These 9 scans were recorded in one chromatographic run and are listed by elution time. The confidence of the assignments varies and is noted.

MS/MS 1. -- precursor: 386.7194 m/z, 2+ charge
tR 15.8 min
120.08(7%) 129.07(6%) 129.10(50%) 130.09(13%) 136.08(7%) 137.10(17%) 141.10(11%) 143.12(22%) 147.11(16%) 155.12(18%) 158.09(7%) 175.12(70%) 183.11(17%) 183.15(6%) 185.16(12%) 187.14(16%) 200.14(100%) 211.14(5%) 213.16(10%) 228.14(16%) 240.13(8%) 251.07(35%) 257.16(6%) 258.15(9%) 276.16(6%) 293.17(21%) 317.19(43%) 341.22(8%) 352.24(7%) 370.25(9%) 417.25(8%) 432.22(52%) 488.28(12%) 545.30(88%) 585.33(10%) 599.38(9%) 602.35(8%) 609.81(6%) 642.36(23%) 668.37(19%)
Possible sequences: {"NIIN(+0.98)AAR": 0.95}
Annotation: y_1-NH3+ at 158.09, y_1+ at 175.12, a_2+ at 200.14, b_2+ at 228.14, y_3+ at 317.19, b_3+ at 341.22, y_4+ at 432.22, y_5+ at 545.30

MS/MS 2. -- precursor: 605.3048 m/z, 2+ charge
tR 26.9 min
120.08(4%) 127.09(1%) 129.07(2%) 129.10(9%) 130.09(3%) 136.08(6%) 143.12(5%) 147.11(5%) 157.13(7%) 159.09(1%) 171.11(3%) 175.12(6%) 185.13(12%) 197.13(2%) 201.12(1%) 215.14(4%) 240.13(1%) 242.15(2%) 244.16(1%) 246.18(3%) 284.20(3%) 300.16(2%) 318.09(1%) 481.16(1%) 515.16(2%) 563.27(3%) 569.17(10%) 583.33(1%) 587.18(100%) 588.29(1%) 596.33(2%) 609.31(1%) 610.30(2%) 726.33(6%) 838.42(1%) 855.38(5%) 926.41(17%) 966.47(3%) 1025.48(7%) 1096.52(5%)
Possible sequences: {"IAVAQ(+0.98)YSDDVK": 0.99}
Annotation: y_1-H2O+ at 129.10, y_1-NH3+ at 130.09, imm(Y) at 136.08, y_1+ at 147.11, a_2+ at 157.13, b_2+ at 185.13, AVA internal at 242.15, y_2+ at 246.18, b_3+ at 284.20, VAQ(+0.98) internal at 300.16, SDD internal at 318.09, YSDD internal at 481.16, y_5+ at 563.27, y_6+ at 726.33, y_7+ at 855.38, y_8+ at 926.41, y_9+ at 1025.48, y_10+ at 1096.52

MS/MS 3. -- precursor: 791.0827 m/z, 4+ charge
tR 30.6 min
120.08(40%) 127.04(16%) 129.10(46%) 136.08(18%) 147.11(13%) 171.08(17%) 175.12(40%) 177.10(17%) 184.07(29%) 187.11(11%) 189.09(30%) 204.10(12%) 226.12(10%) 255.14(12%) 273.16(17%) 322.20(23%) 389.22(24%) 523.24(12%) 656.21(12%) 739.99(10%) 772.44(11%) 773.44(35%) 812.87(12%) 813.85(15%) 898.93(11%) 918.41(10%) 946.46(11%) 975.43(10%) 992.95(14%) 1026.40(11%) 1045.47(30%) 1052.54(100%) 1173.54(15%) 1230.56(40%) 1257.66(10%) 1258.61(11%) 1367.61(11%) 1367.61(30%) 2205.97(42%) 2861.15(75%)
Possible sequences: {"GSGVGEC(+57.02)GDHPC(+57.02)LPNPC(+57.02)HGGAPC(+57.02)QN(+0.98)LEAGR": 0.50, "GSGVGEC(+57.02)GDHPC(+57.02)LPNPC(+57.02)HGGAPC(+57.02)Q(+0.98)NLEAGR": 0.35, "anything else": 0.15}
The doubt is over which residue is modified.
Annotation for the leading candidate: y_1+ at 175.12, b_3-H2O+ at 184.07, GAP internal at 226.12, y_5++ at 273.16, y_9++ at 523.24, y_17++ at 918.41, y_9+ at 1045.47, y_11+ at 1173.54, y_12+ at 1230.56, y_13+ at 1367.61, y_20+ at 2205.97, y_26+ at 2861.15

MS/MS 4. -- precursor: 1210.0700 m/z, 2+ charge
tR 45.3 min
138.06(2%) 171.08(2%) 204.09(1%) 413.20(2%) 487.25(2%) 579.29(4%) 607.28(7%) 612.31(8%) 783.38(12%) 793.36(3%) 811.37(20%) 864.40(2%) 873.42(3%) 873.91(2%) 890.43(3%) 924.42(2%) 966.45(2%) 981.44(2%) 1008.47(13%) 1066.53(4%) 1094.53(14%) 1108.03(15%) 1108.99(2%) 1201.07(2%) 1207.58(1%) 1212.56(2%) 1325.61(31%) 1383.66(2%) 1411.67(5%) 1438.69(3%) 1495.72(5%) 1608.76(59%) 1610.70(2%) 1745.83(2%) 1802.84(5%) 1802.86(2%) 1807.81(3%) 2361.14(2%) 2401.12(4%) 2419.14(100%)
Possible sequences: {"GFP(+15.99)GLEGHP(+15.99)GLP(+15.99)GFP(+15.99)GPEGP(+15.99)P(+15.99)GPR": 0.15, "GFP(+15.99)GLEGHP(+15.99)GLP(+15.99)GFP(+15.99)GPEGPP(+15.99)GP(+15.99)R": 0.15, "anything else": 0.70}
The doubt is over which residue is modified.
Annotation for the leading candidate: P(+15.99)G internal at 171.08, P(+15.99)GLE internal at 413.20, P(+15.99)GLEGH internal at 607.28, y_6+ at 612.31, a_8+ at 783.38, b_8-H2O+ at 793.36, b_8+ at 811.37, y_17-H2O++ at 864.40, y_17++ at 873.42, b_9+ at 924.42, y_19++ at 966.45, b_10+ at 981.44, y_10+ at 1008.47, a_11+ at 1066.53, b_11+ at 1094.53, y_22++ at 1108.03, prec-H2O++ at 1201.07, b_12+ at 1207.58, y_12+ at 1212.56, y_13+ at 1325.61, b_14+ at 1411.67, y_14+ at 1438.69, y_15+ at 1495.72, y_16+ at 1608.76, y_17+ at 1745.83, y_18+ at 1802.84, b_18+ at 1807.81, prec+ at 2419.14

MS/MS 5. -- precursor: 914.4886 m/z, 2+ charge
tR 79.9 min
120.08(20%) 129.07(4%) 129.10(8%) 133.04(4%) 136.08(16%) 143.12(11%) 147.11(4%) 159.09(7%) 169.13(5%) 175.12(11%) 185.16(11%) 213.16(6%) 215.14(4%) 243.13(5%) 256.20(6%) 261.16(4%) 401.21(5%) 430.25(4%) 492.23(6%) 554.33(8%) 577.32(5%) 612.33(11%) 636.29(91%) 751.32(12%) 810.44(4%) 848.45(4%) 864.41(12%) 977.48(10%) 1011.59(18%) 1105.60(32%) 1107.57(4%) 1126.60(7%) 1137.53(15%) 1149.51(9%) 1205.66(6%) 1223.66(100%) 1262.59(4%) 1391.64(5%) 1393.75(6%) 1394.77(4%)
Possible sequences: {"GMVFGIPDGVLELVPQ(+0.98)R": 0.90}
Annotation: imm(F) at 120.08, y_1+ at 175.12, y_3+ at 401.21, b_5+ at 492.23, y_11++ at 612.33, y_9+ at 1011.59, y_10+ at 1126.60, y_11-H2O+ at 1205.66, y_11+ at 1223.66, y_13+ at 1393.75

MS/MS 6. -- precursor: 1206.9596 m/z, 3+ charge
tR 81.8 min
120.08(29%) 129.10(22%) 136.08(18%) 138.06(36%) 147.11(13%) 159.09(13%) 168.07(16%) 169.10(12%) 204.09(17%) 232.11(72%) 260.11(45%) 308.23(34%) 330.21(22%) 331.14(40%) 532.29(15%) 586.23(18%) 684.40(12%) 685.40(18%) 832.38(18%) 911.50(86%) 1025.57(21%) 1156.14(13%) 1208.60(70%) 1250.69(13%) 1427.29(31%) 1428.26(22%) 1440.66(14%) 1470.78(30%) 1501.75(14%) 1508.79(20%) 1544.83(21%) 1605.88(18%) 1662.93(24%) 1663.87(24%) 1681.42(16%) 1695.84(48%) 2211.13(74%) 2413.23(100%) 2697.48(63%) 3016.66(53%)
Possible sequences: no reliable match

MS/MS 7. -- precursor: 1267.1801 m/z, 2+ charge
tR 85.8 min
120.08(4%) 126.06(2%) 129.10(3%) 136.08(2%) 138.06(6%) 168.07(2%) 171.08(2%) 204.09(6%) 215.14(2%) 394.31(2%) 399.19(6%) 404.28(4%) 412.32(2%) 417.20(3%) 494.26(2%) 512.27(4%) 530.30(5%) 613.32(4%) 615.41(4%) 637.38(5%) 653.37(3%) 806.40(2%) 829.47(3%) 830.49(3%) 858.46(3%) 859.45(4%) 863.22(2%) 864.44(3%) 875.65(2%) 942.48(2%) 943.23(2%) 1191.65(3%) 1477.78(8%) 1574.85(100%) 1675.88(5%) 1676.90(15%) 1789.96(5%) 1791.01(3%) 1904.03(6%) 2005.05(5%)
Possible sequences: {"N(+0.98)SITLTNLTPGTEYVVSIVALNGR": 0.60, "NSITLTN(+0.98)LTPGTEYVVSIVALNGR": 0.15, "anything else": 0.25}
The doubt is over which residue is modified.
Annotation for the leading candidate: imm(Y) at 136.08, IT internal at 215.14, b_4-H2O+ at 399.19, b_4+ at 417.20, b_5-H2O+ at 512.27, y_5+ at 530.30, b_6-H2O+ at 613.32, b_8+ at 858.46, b_9-NH3+ at 942.48, y_14+ at 1477.78, y_15+ at 1574.85, y_16+ at 1675.88

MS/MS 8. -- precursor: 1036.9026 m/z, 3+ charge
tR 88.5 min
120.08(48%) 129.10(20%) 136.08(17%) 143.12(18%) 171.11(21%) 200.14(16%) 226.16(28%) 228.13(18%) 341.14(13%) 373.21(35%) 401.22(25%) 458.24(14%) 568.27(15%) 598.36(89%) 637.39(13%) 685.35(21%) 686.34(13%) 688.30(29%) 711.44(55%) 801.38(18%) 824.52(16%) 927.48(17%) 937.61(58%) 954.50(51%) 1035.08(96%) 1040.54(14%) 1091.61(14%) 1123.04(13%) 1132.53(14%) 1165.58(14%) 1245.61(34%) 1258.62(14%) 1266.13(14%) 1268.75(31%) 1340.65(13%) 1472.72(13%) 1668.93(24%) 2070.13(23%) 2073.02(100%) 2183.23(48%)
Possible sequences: {"VAEGTQVLELPFK(+27.99)GDDITMVLILPKPEK": 0.35, "anything else": 0.65}
Annotation: imm(F) at 120.08, y_1-H2O+ at 129.10, a_2+ at 143.12, b_2+ at 171.11, QV-CO internal at 200.14, PK internal at 226.16, QV internal at 228.13, y_3+ at 373.21, PFK(+27.99) internal at 401.22, PFK(+27.99)G internal at 458.24, b_6-H2O+ at 568.27, y_5+ at 598.36, b_7+ at 685.35, PFK(+27.99)GDD internal at 688.30, y_6+ at 711.44, y_7+ at 824.52, b_9+ at 927.48, y_8+ at 937.61, y_18++ at 1035.08, y_19++ at 1091.61, y_11+ at 1268.75, y_15+ at 1668.93, b_19+ at 2073.02

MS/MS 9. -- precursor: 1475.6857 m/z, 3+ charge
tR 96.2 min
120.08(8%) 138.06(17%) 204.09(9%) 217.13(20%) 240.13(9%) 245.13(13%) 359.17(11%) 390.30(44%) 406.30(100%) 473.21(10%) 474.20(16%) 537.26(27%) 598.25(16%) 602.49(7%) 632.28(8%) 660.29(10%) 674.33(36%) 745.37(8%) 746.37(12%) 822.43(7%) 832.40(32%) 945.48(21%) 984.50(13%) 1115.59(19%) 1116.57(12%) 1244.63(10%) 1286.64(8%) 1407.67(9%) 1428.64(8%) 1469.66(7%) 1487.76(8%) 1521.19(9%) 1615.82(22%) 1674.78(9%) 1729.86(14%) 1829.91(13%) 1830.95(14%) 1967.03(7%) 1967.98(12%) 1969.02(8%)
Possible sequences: {"AAPFNNWM(+15.99)ESAMEDLQDMFIVHTIEEIEGLISAHDQFK as its M+2 isotope": 0.55, "AAPFNNWMESAM(+15.99)EDLQDMFIVHTIEEIEGLISAHDQFK as its M+2 isotope": 0.25, "anything else": 0.20}
The doubt is over which residue is modified.
Annotation for the leading candidate: imm(F) at 120.08, b_3+ at 240.13, PFN internal at 359.17, PFNN internal at 473.21, y_4+ at 537.26, y_5+ at 674.33, y_6+ at 745.37, y_6+ isotope at 746.37, y_7+ at 832.40, y_8+ at 945.48, y_10+ at 1115.59, y_11+ at 1244.63, y_22++ at 1286.64, y_14+ at 1615.82

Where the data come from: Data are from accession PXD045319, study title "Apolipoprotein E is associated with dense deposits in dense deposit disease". Sample species: Homo sapiens. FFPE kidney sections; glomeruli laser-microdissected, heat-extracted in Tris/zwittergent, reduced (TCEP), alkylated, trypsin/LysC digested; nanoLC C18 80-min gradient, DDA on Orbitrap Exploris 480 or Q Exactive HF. Conditions of this sample: material: laser-microdissected glomeruli (FFPE kidney biopsy). Peptides were generated by digestion with trypsin.